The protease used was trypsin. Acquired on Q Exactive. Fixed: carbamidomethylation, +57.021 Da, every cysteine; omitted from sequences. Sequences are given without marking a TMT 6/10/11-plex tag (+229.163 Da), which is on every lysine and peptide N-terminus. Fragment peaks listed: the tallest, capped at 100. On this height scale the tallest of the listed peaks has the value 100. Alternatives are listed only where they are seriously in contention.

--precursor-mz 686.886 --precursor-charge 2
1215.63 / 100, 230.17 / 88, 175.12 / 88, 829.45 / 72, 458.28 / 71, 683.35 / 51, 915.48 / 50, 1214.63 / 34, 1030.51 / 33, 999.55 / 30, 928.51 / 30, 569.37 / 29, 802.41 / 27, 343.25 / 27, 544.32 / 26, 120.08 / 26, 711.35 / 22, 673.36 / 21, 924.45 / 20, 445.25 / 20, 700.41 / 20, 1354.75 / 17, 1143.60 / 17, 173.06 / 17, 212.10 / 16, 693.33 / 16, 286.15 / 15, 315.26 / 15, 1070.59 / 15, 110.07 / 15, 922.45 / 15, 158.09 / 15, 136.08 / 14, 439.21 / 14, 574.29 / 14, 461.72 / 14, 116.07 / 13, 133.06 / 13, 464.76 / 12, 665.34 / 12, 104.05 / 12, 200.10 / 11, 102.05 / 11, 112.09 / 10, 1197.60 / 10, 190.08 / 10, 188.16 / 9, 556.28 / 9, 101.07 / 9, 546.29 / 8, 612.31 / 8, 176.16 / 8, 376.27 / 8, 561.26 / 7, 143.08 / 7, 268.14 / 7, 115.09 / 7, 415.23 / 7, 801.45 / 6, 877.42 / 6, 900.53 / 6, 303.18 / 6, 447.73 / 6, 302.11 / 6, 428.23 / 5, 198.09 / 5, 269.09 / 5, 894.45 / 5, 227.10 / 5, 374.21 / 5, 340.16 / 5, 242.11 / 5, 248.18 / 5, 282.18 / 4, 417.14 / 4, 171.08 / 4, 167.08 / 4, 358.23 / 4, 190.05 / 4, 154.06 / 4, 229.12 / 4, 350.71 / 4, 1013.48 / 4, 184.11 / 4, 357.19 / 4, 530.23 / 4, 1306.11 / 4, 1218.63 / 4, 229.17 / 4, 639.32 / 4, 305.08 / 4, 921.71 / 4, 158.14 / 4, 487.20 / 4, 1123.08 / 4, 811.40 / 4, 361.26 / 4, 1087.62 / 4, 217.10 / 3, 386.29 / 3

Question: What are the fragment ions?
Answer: y1 at 175.12 | y2 at 303.18 | y3 at 374.21 | y4 at 445.25 | y5 at 544.32 | y6 at 673.36 | y7 at 802.41 | y8 at 915.48 | y9 at 1030.51 | b1 at 343.25 | b2 at 458.28 | b4 at 700.41 | b5 at 829.45 | b6 at 928.51 | b7 at 999.55 | b8 at 1070.59 | y1-17 at 158.09 | y2-17 at 286.15 | y3-17 at 357.19 | y4-17 at 428.23 | y9-17 at 1013.48 | a1 at 315.26 | a5 at 801.45 | int. DIEE at 487.20 | imm. Q at 101.07 | imm. E at 102.05 | imm. R-17 at 112.09 | cleaved tag at 230.17

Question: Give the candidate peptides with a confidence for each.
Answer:
1) LDIEEVAAQR, 99%

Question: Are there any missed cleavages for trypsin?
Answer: Count: 0.

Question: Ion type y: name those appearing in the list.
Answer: y1, y2, y3, y4, y5, y6, y7, y8 and y9.

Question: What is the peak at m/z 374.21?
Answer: The peak at m/z 374.21 is assigned to y3, which represents the last 3 residues (AQR), charge 1+.

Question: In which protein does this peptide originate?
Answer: N(6)-adenosine-methyltransferase non-catalytic subunit METTL14 (NEMVEDRAFT_v1g224635, A7TAT7), residues 64 to 73.